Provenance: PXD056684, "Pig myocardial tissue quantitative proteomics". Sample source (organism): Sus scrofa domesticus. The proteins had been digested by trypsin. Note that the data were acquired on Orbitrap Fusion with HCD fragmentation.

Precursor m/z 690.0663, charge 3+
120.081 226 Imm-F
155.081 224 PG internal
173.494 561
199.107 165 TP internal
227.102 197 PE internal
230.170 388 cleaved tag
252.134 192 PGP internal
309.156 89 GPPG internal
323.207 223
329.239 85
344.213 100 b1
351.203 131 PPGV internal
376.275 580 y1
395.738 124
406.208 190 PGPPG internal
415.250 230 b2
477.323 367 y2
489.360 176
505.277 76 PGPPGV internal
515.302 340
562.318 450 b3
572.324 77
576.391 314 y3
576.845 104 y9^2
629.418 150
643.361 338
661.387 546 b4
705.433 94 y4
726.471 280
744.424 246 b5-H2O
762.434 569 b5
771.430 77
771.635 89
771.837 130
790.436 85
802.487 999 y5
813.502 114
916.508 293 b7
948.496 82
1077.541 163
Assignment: (tmt)-NAFVTPGPPGVPEVTK(tmt)
Match probability: 0.99
Calculated monoisotopic mass: 2067.1770 Da | Precursor mass error: +0.0 ppm | Explained intensity: 69% | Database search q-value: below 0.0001 | Measured neutral mass: 2067.177 Da | Stretches of unproven order: P6-G7, P8-V11